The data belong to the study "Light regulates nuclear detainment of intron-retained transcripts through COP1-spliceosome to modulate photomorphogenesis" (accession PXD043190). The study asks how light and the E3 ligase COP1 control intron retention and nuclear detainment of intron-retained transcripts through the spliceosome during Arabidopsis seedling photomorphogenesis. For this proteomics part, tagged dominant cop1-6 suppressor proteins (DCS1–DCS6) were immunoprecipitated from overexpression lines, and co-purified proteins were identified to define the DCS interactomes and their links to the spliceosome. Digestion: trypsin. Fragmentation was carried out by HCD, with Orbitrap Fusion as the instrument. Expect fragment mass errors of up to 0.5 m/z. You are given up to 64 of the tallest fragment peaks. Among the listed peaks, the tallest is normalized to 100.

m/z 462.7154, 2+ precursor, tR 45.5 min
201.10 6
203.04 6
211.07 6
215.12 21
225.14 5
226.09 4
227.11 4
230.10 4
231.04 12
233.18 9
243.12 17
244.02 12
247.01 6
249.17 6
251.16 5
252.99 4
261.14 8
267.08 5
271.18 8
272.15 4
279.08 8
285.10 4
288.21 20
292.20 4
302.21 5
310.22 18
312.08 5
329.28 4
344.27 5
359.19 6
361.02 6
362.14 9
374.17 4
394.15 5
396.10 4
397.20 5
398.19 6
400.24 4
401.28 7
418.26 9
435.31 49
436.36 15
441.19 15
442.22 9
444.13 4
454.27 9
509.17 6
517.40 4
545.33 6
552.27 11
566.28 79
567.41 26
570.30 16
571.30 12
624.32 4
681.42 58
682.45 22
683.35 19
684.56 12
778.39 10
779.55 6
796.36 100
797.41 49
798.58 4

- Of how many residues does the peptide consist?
  8 residues in total.

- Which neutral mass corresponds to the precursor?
  923.416 Da, which is the difference m/z − 1.00728 multiplied by 2.

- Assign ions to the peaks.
  288.21: y2
435.31: y3
566.28: y4
681.42: y5
796.36: y6
359.19: b4
271.18: y2-17
418.26: y3-17
778.39: y6-18
436.36: y3+i
567.41: y4+i
682.45: y5+i
779.55: y6-18+i
797.41: y6+i

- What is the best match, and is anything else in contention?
  GADDMFIR
Confidence: firm